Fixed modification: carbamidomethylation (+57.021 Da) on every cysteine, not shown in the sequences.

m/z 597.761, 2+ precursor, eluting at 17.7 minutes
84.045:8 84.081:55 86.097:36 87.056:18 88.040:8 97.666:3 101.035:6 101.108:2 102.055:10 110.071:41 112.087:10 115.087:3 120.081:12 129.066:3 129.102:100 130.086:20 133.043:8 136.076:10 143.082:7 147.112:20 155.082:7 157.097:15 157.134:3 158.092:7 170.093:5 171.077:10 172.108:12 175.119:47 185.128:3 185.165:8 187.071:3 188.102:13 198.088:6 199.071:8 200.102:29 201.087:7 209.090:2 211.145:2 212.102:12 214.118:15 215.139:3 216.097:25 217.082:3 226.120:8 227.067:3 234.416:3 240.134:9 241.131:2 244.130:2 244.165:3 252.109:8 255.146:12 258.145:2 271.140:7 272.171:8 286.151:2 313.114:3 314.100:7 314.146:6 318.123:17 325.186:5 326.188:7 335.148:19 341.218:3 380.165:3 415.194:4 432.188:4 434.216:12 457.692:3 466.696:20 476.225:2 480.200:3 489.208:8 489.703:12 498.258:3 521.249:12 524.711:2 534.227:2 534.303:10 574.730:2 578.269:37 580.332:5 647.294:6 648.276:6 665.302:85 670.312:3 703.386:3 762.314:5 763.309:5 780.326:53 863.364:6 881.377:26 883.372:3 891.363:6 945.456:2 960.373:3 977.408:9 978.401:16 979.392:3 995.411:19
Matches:
#1 (carb)-GVNTDSGSVCR (very high, 99%)
Modifications: carbamylation on the N-terminus | Formula: C44H75N17O20S | Backbone bonds with an ion: 10 of 10 | From protein: Xaa-Pro dipeptidase (PEPD, P12955) | Protein positions: 149-159 | Organism: Homo sapiens | Observed mass: 1193.507 Da | Order not fixed by the main ion series: none
Annotated peaks: y1 = 175.119, y2 = 335.148, y3 = 434.216, y4 = 521.249, y5 = 578.269, y6 = 665.302, y7 = 780.326, y8 = 881.377, y9 = 995.411, b1 = 101.035, b2 = 200.102, b3 = 314.146, b4 = 415.194, y1-17 = 158.092, y2-17 = 318.123, y6-18 = 647.294, y6-17 = 648.276, y7-18 = 762.314, y7-17 = 763.309, y8-18 = 863.364, y8-18(2+) = 432.188, y9-18 = 977.408, y9-17 = 978.401, y9-18(2+) = 489.208, y9-17(2+) = 489.703, a2 = 172.108, a3 = 286.151, int(NT-28) = 188.102, int(NT-18) = 198.088, int(TD-18) = 199.071, int(VN) = 214.118, int(NT) = 216.097, int(TD) = 217.082, int(GSV-18) = 226.120, int(GSV) = 244.130, immonium N = 87.056, immonium D = 88.040, immonium R-17 = 112.087, immonium C(cam) = 133.043

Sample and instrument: Derived from Homo sapiens. Cleavage enzyme: trypsin. Peptides were fragmented with HCD.